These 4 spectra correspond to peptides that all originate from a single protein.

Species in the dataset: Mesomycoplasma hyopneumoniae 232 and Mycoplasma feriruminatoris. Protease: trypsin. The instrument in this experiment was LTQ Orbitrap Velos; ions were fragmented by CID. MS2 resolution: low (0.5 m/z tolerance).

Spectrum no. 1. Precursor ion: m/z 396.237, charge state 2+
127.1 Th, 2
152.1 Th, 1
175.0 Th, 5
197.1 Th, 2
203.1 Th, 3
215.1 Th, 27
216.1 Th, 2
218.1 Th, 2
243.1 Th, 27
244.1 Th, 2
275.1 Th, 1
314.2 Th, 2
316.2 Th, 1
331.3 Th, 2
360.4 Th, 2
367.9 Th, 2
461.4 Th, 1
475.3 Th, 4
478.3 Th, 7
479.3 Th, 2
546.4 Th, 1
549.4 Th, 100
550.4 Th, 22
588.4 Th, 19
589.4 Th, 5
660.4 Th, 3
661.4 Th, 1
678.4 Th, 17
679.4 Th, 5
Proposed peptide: LEAFIAK (confidence 98%)
Peak assignments:
a2	215.1
y2	218.1
b2	243.1
y3	331.3
y4	478.3
y4 isotope	479.3
y5	549.4
y5 isotope	550.4
y6-H2O	660.4
y6	678.4
y6 isotope	679.4

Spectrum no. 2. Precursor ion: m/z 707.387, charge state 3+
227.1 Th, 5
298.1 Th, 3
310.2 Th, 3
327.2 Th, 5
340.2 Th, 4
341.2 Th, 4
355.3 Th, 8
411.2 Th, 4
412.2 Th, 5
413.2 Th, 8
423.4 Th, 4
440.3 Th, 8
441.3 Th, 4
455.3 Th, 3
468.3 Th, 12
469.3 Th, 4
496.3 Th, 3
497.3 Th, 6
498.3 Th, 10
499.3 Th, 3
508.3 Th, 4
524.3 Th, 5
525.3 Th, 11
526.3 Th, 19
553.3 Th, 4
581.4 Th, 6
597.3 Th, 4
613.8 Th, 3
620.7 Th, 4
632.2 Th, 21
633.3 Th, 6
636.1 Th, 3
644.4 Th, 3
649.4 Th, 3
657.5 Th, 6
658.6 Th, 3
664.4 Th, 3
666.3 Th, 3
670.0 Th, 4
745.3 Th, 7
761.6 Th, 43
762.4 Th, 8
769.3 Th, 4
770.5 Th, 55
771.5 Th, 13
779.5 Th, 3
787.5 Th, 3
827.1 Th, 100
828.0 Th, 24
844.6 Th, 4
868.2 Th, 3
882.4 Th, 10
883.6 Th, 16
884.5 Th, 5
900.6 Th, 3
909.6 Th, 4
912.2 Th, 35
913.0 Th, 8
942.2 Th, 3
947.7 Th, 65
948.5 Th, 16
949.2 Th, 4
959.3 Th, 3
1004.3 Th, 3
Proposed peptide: ILAGLIEPSSGSIHISQNQR (confidence 98%)
Peak assignments:
b2	227.1
b3	298.1
b4	355.3
b5	468.3
b5 isotope	469.3
y8^2	498.3
b6	581.4
y11^2	613.8
y5	632.2
y5 isotope	633.3
y12^2	657.5
y6	745.3
y14-H2O^2	761.6
y14^2	770.5
y15^2	827.1
y7	882.4
y16^2	883.6
b18^2	909.6
y17^2	912.2
y18^2	947.7

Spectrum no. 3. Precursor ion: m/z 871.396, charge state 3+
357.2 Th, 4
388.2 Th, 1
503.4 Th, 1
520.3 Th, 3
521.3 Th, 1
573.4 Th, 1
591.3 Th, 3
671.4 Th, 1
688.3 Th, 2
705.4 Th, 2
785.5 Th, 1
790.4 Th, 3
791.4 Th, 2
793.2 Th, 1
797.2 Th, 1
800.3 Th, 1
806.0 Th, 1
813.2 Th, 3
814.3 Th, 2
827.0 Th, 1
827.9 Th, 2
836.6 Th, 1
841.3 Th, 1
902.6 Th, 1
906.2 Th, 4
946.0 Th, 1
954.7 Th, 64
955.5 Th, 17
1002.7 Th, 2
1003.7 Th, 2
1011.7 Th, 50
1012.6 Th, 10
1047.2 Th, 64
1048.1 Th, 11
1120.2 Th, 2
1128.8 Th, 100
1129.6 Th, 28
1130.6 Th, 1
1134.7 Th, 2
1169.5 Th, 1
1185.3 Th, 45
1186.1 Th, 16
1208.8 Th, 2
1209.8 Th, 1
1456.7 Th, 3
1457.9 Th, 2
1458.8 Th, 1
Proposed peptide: DQIYANPDATEADYNRAGELEEK (confidence 99%)
Peak assignments:
b3	357.2
b4	520.3
b4 isotope	521.3
b5	591.3
b6-NH3	688.3
b6	705.4
y21^3	790.4
y14^2	813.2
y16^2	906.2
y17^2	954.7
y18-H2O^2	1002.7
y18^2	1011.7
y19^2	1047.2
y20^2	1128.8
y21^2	1185.3

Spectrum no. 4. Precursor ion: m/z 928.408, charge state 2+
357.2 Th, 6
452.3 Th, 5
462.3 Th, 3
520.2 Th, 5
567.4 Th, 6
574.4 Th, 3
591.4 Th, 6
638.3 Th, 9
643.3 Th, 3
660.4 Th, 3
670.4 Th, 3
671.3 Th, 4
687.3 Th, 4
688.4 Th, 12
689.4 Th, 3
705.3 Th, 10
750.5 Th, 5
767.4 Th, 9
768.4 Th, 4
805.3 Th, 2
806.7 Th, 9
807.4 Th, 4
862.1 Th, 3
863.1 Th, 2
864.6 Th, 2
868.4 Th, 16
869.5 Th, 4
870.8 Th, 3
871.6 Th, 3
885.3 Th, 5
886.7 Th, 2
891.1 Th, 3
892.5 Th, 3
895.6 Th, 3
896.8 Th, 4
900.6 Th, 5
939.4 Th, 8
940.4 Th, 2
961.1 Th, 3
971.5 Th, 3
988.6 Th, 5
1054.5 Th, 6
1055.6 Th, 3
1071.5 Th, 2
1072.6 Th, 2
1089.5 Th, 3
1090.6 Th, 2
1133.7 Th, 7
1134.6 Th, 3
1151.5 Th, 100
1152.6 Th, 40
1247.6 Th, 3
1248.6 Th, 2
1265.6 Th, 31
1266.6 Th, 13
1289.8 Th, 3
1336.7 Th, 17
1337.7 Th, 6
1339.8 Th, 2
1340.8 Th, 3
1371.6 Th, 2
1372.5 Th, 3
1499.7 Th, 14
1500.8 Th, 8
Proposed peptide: DQIYANPDATEADYNR (confidence 99%)
Peak assignments:
b3	357.2
y3	452.3
b4	520.2
y4	567.4
b5-NH3	574.4
b5	591.4
y5	638.3
b6-H2O	687.3
b6-NH3	688.4
b6-NH3 isotope	689.4
b6	705.3
y6	767.4
y6 isotope	768.4
y14^2	806.7
y7	868.4
y7 isotope	869.5
b8-NH3	900.6
y8	939.4
y8 isotope	940.4
b9-NH3	971.5
b9	988.6
y9	1054.5
y9 isotope	1055.6
b10-H2O	1071.5
b10-NH3	1072.6
b10	1089.5
b10 isotope	1090.6
y10-H2O	1133.7
y10	1151.5
y10 isotope	1152.6
y11-H2O	1247.6
y11	1265.6
y11 isotope	1266.6
b12	1289.8
y12	1336.7
y12 isotope	1337.7
y13	1499.7
y13 isotope	1500.8

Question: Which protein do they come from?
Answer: ABC transporter ATP binding protein (mhp171, Q601N1, Mesomycoplasma hyopneumoniae).

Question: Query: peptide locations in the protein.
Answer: ILAGLIEPSSGSIHISQNQR (46-65), DQIYANPDATEADYNR (100-115), DQIYANPDATEADYNRAGELEEK (100-122), LEAFIAK (265-271).

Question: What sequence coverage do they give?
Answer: Together they cover 50 out of 538 residues (9%).